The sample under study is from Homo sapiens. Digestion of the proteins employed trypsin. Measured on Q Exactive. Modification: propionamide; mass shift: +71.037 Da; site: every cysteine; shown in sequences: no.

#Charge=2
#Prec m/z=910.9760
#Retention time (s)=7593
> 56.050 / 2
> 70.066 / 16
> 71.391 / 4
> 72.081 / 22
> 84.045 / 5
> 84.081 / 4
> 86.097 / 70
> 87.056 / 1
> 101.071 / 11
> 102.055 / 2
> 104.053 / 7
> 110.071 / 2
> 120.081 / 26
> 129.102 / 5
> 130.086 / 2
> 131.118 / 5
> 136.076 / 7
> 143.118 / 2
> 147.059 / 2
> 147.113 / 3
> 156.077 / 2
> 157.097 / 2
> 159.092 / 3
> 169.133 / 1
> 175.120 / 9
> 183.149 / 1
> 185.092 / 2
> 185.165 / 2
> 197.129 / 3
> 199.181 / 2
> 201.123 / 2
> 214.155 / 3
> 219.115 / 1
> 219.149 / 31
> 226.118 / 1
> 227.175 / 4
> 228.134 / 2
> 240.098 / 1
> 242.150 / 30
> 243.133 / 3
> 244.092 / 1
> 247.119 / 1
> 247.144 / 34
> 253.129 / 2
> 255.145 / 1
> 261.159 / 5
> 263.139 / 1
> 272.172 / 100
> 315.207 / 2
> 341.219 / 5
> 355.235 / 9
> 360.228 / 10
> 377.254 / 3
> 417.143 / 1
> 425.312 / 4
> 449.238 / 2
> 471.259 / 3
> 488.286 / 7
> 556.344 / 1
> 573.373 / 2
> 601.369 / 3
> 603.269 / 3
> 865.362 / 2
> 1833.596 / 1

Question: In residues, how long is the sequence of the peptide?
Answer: Its length is 15 residues.

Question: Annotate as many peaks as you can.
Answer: y1 = 175.120; y2 = 272.172; y5 = 603.269; y7 = 865.362; b2 = 247.144; b3 = 360.228; b4 = 488.286; b5 = 601.369; y2-NH3 = 255.145; b4-NH3 = 471.259; a2 = 219.149; a5 = 573.373; internal LL-CO = 199.181; internal LQ-CO = 214.155; internal LL = 227.175; internal LQ = 242.150; internal LE = 243.133; internal LF = 261.159; internal VLQ = 341.219; internal LQL = 355.235; P immonium = 70.066; V immonium = 72.081; E-H2O immonium = 84.045; L/I immonium = 86.097; Q immonium = 101.071; E immonium = 102.055; F immonium = 120.081

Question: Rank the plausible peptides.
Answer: FVLQLLELFDSEDPR 99%

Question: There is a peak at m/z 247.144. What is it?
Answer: The identity of the m/z 247.144 peak is b2: the first 2 residues (FV), charge 1+.

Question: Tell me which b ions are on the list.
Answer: b2, b3, b4 and b5.